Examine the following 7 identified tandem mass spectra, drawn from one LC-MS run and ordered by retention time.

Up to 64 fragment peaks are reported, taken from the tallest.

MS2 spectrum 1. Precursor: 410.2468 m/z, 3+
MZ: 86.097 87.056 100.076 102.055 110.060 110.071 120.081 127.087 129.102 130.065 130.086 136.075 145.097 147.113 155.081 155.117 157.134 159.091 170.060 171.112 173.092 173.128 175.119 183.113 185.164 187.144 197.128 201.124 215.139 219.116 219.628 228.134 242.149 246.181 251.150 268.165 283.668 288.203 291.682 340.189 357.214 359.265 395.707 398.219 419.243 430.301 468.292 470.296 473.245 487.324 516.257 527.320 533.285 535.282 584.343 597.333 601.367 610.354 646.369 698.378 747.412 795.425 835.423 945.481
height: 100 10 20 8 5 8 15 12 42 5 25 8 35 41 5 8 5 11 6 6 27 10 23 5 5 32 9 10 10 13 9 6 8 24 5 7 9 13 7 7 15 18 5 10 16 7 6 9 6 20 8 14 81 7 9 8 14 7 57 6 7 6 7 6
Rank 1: KLDLGTNGAIVK
Assignment confidence: 99%
Other candidates: none
Share of listed intensity explained: 38%
From protein: EndoU domain-containing protein (100123127, A0A7M7TAS4)
Protein positions: 569-580
Organism: Nasonia vitripennis
Order taken from the database: K1-D3
Fragment annotation:
86.097	imm. L/I
129.102	y1-18
147.113	y1
130.086	y1-17
246.181	y2
487.324	y5
359.265	y3
357.214	b3
527.320	b5
601.367	y6
87.056	imm. N
584.343	y6-17
470.296	b4
242.149	GAI internal
610.354	b6-18
340.189	b3-17
430.301	y4

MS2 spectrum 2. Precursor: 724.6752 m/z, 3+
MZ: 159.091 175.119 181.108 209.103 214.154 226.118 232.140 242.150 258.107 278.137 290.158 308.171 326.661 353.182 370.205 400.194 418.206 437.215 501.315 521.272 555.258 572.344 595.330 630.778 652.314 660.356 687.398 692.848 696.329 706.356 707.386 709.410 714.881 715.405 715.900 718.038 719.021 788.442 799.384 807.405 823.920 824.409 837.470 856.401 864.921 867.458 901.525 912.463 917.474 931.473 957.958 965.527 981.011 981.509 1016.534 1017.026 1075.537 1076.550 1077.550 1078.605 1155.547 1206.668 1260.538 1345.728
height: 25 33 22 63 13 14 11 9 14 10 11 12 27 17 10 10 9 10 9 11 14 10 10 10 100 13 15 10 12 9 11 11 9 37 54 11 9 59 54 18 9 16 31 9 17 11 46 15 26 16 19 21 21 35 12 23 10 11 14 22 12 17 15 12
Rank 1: AGEWDTQTKNEIFPHQDR
Assignment confidence: 99%
Other candidates: none
Share of listed intensity explained: 33%
From protein: Phenoloxidase-activating factor 2 (100114842, A0A7M6ULQ6)
Protein positions: 230-247
Organism: Nasonia vitripennis
Order taken from the database: A1-E3, T6-Q7, T8-K9, N10-E11, Q16-D17
Fragment annotation:
652.314	y5
799.384	y6
175.119	y1
326.661	y5^2
159.091	imm. W
957.958	y15^2
807.405	y13^2
864.921	y14^2
1260.538	b11
912.463	y7
258.107	b3
555.258	y4
1155.547	y9
630.778	b11^2
278.137	y4^2
400.194	y6^2
692.848	y11^2
856.401	y14-17^2
418.206	y3
Another precursor seems to contribute: QIQLQGAHNIIGR (2+), giving y2 232.140, b2 242.150, b3 370.205, y6 709.410, y8 837.470, y9 965.527, y10 1078.605, y11 1206.668

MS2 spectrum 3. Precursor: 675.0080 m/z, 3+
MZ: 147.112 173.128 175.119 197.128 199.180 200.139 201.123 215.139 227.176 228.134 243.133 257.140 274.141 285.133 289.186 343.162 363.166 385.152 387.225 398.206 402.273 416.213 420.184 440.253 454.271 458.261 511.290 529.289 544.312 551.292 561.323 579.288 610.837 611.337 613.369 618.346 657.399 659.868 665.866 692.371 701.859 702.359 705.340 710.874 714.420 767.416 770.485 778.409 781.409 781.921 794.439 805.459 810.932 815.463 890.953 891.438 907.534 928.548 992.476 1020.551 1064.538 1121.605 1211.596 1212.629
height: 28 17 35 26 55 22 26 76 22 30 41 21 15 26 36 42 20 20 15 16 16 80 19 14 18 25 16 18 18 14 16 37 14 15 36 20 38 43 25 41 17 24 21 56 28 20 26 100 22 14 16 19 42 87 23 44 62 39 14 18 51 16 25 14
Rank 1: EIC[Carbamidomethyl]SLATDLNKPELTYR
Assignment confidence: 90%
Other candidates: none
Share of listed intensity explained: 26%
Order taken from the database: E1-I2, A6-L9, N10-K11, P12-Y16
Fragment annotation:
778.409	y6
215.139	a2
710.874	y12^2
343.162	DLN internal
810.932	y14^2
243.133	b2
175.119	y1
702.359	y12-17^2
890.953	y15^2
385.152	b3-18
767.416	y13^2
1020.551	y8

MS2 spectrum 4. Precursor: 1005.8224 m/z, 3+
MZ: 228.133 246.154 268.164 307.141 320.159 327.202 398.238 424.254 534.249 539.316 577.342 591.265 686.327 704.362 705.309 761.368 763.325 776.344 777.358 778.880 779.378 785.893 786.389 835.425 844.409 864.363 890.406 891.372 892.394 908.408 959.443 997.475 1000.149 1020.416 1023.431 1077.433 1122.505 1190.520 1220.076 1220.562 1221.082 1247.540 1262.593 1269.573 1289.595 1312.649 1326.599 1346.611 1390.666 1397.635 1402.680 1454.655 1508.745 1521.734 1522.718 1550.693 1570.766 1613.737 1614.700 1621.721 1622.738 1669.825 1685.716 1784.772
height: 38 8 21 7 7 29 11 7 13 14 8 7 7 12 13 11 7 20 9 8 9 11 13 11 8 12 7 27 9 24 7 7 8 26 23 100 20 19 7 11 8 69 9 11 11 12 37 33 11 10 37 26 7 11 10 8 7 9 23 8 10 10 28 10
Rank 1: VGYAQEDTPKAEIPAVVGIGEDANC[Carbamidomethyl]NAAR
Assignment confidence: 99%
Other candidates: none
Share of listed intensity explained: 48%
From protein: Actin-like protein 6A (100123635, A0A7M7J4L3)
Protein positions: 25-53
Organism: Nasonia vitripennis
Order taken from the database: V1-Y3, A4-D7, P9-E12, P14-A15, C25-A27, A28-R29
Fragment annotation:
1077.433	y10
1247.540	y12
1402.680	b13
1346.611	y13
891.372	y8
1020.416	y9
268.164	PAV internal
776.344	y7
1190.520	y11
539.316	PKAEI internal
786.389	b15^2+i
705.309	y6
864.363	b8
835.425	b16^2
785.893	b15^2
1289.595	b12
1669.825	b16
246.154	y2
1000.149	precursor-17^3
591.265	y5
1570.766	b15
320.159	b3
424.254	PAVVG internal
763.325	b7
Another precursor seems to contribute: NIVAC[Carbamidomethyl]GAGFVDGM[Oxidation]GLGDNTK (2+), giving b2 228.133, b3 327.202, b4 398.238, y5 534.249, b7 686.327, y9 908.408, y10 1023.431, y11 1122.505, y12 1269.573, y13 1326.599, y14 1397.635, y15 1454.655, y17 1685.716

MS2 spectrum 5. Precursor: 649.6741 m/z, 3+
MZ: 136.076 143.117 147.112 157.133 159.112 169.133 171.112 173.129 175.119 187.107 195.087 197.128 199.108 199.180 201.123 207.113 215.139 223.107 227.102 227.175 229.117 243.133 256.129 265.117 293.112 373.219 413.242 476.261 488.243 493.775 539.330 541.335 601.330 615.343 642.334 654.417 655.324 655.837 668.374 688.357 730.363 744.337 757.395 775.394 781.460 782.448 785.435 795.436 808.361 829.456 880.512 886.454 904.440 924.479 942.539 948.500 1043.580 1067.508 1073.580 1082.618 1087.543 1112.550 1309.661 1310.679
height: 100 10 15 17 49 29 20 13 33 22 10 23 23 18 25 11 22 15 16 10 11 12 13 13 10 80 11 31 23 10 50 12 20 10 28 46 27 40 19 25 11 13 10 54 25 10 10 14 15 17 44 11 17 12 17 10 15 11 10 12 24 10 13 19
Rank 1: KLGLEIPEYESSLDPTR
Assignment confidence: 99%
Other candidates: none
Share of listed intensity explained: 36%
From protein: protein acetyllysine N-acetyltransferase (100113582, A0A7M7QQM5)
Protein positions: 267-283
Organism: Nasonia vitripennis
Order taken from the database: K1-E5, P7-E8, P15-T16
Fragment annotation:
136.076	imm. Y
373.219	y3
775.394	y7
654.417	b6
880.512	b8
175.119	y1
688.357	y6
488.243	y4
601.330	y5
904.440	y8
1043.580	b9
541.335	b5
413.242	LGLE internal
1067.508	y9

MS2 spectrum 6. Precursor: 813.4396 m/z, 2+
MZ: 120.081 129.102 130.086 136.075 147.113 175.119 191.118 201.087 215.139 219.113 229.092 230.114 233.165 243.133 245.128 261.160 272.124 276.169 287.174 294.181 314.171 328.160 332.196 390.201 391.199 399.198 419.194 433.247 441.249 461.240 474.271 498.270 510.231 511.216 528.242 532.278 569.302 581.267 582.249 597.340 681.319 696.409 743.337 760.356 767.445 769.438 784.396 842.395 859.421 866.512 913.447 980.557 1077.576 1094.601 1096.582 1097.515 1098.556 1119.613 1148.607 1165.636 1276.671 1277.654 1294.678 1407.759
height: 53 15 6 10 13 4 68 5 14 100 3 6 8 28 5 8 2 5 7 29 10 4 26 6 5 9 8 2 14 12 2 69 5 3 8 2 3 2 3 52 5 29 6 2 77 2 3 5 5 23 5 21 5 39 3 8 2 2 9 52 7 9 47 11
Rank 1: AFIEANNVAVVGFFK
Assignment confidence: 99%
Other candidates: none
Share of listed intensity explained: 89%
From protein: Protein disulfide-isomerase (100121753, A0A7M7G6G1)
Protein positions: 147-161
Organism: Nasonia vitripennis
Order taken from the database: A1-F2
Fragment annotation:
219.113	b2
767.445	y7
498.270	y4
191.118	a2
120.081	imm. F
597.340	y5
1165.636	y11
1294.678	y12
1094.601	y10
294.181	y2
696.409	y6
243.133	IE internal
332.196	b3
866.512	y8
980.557	y9
129.102	y1-18
441.249	y3
215.139	IE-28 internal
147.113	y1
461.240	b4
1407.759	y13
314.171	IEA internal
1277.654	y12-17
1148.607	y11-17
399.198	ANNV internal
233.165	FI-28 internal
261.160	FI internal
1276.671	y12-18
390.201	FIE internal
743.337	b7-17
130.086	y1-17
201.087	EA internal
276.169	y2-18
913.447	b9-17
1077.576	y10-17
328.160	NNV internal
229.092	NN internal
532.278	b5
433.247	a4
760.356	b7

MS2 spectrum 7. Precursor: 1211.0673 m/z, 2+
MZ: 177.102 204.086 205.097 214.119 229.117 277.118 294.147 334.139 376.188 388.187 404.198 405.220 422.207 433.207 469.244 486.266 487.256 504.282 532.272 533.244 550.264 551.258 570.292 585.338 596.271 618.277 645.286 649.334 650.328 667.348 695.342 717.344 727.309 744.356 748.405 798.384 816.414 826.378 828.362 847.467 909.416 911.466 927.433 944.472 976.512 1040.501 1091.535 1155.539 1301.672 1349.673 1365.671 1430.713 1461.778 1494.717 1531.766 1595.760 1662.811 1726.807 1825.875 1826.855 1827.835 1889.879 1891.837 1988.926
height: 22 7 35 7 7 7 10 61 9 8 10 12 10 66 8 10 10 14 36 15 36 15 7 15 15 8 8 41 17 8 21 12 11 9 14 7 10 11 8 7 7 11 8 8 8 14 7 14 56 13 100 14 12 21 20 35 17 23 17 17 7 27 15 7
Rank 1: GFEVVYMTEPIDEYVVQQM[Oxidation]K
Assignment confidence: 99%
Other candidates: none
Share of listed intensity explained: 80%
From protein: Heat shock protein 83 (A0A7M7GKI1)
Protein positions: 507-526
Organism: Nasonia vitripennis
Order taken from the database: G1-F2, P10-I11, M19-K20
Fragment annotation:
1365.671	y11
433.207	b4
334.139	b3
1301.672	y11-64
649.334	y5
550.264	y4
532.272	b5
1595.760	y13
205.097	b2
1889.879	y15
1726.807	y14
177.102	a2
695.342	b6
1494.717	y12
1531.766	y13-64
1825.875	y15-64
1662.811	y14-64
585.338	y5-64
533.244	y4-17
504.282	a5
1430.713	y12-64
1155.539	y9
748.405	y6
1040.501	y8
717.344	PIDEYV internal
826.378	b7
911.466	y7
422.207	y3
486.266	y4-64
294.147	y2
404.198	y3-18
376.188	FEV internal
618.277	PIDEY internal
667.348	a6
927.433	b8
976.512	y8-64
909.416	b8-18
847.467	y7-64
1091.535	y9-64
1988.926	y16
229.117	EV internal
277.118	y2-17
798.384	y13^2

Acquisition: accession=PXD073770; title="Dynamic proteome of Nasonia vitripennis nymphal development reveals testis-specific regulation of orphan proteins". The sample was sourced from Nasonia vitripennis. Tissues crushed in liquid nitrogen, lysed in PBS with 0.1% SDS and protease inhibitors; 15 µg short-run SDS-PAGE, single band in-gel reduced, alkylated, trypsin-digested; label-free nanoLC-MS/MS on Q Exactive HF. The enzyme used for digestion was trypsin. Measured on Q Exactive HF.